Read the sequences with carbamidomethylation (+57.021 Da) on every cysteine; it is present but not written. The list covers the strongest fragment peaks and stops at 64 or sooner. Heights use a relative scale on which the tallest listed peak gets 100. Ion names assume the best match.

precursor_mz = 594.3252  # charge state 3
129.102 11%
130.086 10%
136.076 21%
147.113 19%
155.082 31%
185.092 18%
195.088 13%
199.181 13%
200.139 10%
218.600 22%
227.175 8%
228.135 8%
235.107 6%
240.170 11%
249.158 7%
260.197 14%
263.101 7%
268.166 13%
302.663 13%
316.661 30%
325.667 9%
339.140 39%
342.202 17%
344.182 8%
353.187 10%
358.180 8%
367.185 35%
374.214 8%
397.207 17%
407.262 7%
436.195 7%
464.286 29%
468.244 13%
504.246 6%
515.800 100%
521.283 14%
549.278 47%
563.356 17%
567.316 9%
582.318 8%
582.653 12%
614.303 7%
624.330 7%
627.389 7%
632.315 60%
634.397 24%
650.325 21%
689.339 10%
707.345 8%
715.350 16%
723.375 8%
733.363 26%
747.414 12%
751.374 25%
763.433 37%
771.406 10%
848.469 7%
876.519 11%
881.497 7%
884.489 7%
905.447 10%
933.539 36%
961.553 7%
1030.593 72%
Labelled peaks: y1 +K 147.113, y2 +I 260.197, y3 +F 407.262, y4 +G 464.286, y5 +V 563.356, y6 +A 634.397, y7 +E 763.433, y8 +I 876.519, y9 +G 933.539, y10 +P 1030.593, y10^2 515.800, b2 +HG 195.088, b4 +SG 339.140, b5 +P 436.195, b5^2 218.600, b6 +L 549.278, b7 +T 650.325, b7^2 325.667, b8 +T 751.374, b10 +PG 905.447, y1-18 129.102, y1-17 130.086, b7-18 632.315, b7-18^2 316.661, b8-18 733.363, b8-18^2 367.185, a6 521.283, a8 723.375, GP internal 155.082, AVG internal 228.135, GPL internal 268.166, PGIE internal 397.207, PGIEA internal 468.244, PLTTPG internal 567.316
Suggested sequence: HGSGPLTTPGIEAVGFIK (prob. 99%)
Calculated monoisotopic mass: 1779.9519 Da | Precursor error: +1.0 ppm | Share of listed intensity explained: 74% | Bonds covered: 15 of 17 | Protein: Glucose-methanol-choline oxidoreductase N-terminal domain-containing protein (PSYICH_LOCUS8790, A0A9P0GFY0) | Position in protein: 384-401 | Organism: Psylliodes chrysocephalus

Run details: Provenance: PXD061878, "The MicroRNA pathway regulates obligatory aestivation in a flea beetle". Source organism: Psylliodes chrysocephalus. Sample conditions: material: whole body, adult females (pool of 4). enzyme=trypsin. MS/MS on Q Exactive, fragmentation by HCD.